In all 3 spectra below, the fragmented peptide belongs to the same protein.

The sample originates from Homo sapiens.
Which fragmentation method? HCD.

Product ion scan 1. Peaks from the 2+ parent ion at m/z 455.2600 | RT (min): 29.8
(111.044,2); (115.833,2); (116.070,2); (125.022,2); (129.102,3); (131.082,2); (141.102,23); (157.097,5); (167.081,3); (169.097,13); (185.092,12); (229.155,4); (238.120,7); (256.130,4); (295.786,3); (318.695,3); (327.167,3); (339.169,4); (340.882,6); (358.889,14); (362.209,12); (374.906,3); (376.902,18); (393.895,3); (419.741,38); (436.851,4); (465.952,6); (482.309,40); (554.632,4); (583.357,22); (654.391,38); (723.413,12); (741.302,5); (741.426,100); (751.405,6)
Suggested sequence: APSATPRPL
Confidence: 99%
Marked peaks:
ion	m/z
a2	141.102
int(PS-CO)	157.097
int(PS-H2O)	167.081
b2	169.097
int(PS)	185.092
y2	229.155
b3-H2O	238.120
b3	256.130
y6-H2O 2+	318.695
b4	327.167
y7-H2O 2+	362.209
y8 2+	419.741
y4	482.309
y5	583.357
y6	654.391
y7-H2O	723.413
y7	741.426

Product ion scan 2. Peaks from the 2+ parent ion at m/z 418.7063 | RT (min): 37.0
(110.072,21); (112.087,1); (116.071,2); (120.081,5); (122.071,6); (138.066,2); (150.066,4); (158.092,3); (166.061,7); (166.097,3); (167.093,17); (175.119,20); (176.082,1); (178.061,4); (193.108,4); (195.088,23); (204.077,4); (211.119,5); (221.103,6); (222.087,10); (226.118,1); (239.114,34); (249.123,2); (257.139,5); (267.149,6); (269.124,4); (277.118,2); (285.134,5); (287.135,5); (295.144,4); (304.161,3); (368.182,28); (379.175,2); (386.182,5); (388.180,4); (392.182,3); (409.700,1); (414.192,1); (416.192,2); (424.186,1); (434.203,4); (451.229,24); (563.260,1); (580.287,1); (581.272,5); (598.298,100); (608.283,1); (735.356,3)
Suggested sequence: THFFER
Confidence: 99%
Marked peaks:
ion	m/z
Imm-H	110.072
Imm-R-NH3	112.087
Imm-F	120.081
y1-NH3	158.092
y1	175.119
a2	211.119
b2-H2O	221.103
b2	239.114
int(FE-CO)	249.123
int(HF-CO)	257.139
int(FF-CO)	267.149
int(FE)	277.118
int(HF)	285.134
y2-NH3	287.135
int(FF)	295.144
y2	304.161
y5 2+	368.182
b3	386.182
parent-H2O 2+	409.700
int(FFE)	424.186
y3-NH3	434.203
y3	451.229
y4-H2O	580.287
y4-NH3	581.272
y4	598.298
y5	735.356

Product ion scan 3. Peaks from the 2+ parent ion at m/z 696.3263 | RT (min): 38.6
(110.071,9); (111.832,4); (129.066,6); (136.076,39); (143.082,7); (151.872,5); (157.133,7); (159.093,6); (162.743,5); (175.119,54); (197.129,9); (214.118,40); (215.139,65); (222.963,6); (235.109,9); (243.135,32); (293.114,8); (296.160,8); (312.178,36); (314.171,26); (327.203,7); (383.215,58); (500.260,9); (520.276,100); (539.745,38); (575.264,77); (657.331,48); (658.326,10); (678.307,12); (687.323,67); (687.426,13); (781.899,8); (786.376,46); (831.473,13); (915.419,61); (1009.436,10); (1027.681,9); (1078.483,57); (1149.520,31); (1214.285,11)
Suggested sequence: ELAYEEHHAHR
Confidence: 99%
Marked peaks:
ion	m/z
Imm-H	110.071
Imm-Y	136.076
y1	175.119
a2	215.139
int(AY)	235.109
b2	243.135
int(YE)	293.114
b3-H2O	296.160
y2	312.178
b3	314.171
y3	383.215
y4	520.276
y8 2+	539.745
y9 2+	575.264
y5	657.331
parent-H2O 2+	687.323
y6	786.376
y7	915.419
b8	1009.436
y8	1078.483
y9	1149.520

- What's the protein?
  Xaa-Arg dipeptidase (PM20D2, Q8IYS1).

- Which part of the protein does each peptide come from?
  ELAYEEHHAHR (50-60), THFFER (63-68), APSATPRPL (98-106).

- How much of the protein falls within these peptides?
  Coverage 6% (26/436 residues).